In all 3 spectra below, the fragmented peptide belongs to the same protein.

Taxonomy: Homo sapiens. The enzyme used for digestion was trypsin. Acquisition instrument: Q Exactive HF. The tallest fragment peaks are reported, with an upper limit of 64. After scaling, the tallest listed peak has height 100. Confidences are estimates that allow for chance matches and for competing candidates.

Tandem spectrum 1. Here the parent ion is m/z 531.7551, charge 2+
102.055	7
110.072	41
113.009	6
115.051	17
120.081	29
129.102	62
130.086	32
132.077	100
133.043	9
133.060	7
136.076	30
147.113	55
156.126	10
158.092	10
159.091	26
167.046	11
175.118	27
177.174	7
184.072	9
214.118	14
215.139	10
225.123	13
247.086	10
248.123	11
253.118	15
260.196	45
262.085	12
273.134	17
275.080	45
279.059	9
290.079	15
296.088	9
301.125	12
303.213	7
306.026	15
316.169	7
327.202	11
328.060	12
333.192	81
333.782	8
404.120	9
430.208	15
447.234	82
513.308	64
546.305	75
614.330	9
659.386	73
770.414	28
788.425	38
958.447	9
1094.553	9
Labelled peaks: 102.055: imm E, 129.102: y1-18, 130.086: y1-17, 133.043: imm C(cam), 147.113: y1, 159.091: imm W, 214.118: int VN, 247.086: a2, 262.085: int C(+57.02)E-28, 275.080: b2, 290.079: int C(+57.02)E, 327.202: int IVN, 333.192: y2, 404.120: b3, 430.208: y3-17, 447.234: y3, 546.305: y4, 659.386: y5, 770.414: y6-18, 788.425: y6
Shortlist:
  NC(+57.02)EIVNWK: 99%

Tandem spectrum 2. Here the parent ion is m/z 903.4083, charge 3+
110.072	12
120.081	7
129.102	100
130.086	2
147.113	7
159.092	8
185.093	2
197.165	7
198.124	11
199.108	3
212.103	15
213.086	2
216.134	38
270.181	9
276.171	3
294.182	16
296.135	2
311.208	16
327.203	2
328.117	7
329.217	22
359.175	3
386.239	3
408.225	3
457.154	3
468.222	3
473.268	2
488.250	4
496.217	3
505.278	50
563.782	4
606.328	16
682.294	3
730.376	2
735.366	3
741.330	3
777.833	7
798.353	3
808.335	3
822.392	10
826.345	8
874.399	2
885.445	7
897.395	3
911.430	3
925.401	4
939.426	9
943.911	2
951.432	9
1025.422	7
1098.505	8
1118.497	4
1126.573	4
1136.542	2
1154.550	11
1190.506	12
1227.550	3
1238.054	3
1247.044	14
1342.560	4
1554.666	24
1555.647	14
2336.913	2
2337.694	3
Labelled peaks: 110.072: imm H, 120.081: imm F, 129.102: y1-18, 130.086: y1-17, 147.113: y1, 159.092: imm W, 185.093: int PD-28, 198.124: b2-18, 199.108: b2-17, 212.103: int PN, 213.086: int PD, 216.134: b2, 276.171: y2-18, 294.182: y2, 296.135: int TGH, 311.208: b3-18, 329.217: b3, 359.175: y6-18^2, 386.239: b4, 408.225: y3, 457.154: int PDDE, 473.268: b5, 488.250: y4-17, 505.278: y4, 606.328: y5, 730.376: b7, 735.366: y6, 741.330: b14^2, 777.833: y13^2, 822.392: y7, 874.399: y23^3, 897.395: prec-18^3, 925.401: y16^2, 943.911: b17^2, 951.432: y8, 1025.422: y18^2, 1098.505: y9, 1118.497: y19^2, 1136.542: b11-18, 1154.550: b11, 1190.506: y21^2, 1227.550: y10, 1238.054: y22-18^2, 1247.044: y22^2, 1342.560: y11, 1554.666: y13
Shortlist:
  SKLGSWAETGHPDDEFESETPNFK: 99%

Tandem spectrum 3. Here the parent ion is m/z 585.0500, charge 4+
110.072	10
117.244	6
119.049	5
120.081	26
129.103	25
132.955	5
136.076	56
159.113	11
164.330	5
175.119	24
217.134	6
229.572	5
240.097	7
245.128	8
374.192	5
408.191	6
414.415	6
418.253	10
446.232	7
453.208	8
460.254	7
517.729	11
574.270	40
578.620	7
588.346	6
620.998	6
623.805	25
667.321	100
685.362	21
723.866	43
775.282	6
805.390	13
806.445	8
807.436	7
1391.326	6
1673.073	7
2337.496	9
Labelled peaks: 120.081: b2-18^2, 136.076: imm Y, 175.119: y1, 217.134: int PF-28, 245.128: int PF, 408.191: int PFY, 418.253: y3, 453.208: y7^2, 517.729: y8^2, 574.270: y9^2, 623.805: y10^2, 667.321: y11^2, 723.866: y12^2, 805.390: y13^2
Shortlist:
  QKNIPFYISVLEENEDSRR: 99%

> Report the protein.
Glycine N-acyltransferase-like protein 1 (GLYATL1, Q969I3).

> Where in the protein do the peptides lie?
NCEIVNWK (91-98), SKLGSWAETGHPDDEFESETPNFK (147-170), QKNIPFYISVLEENEDSRR (257-275).

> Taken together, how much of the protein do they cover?
17% of the sequence (51 out of 302 residues).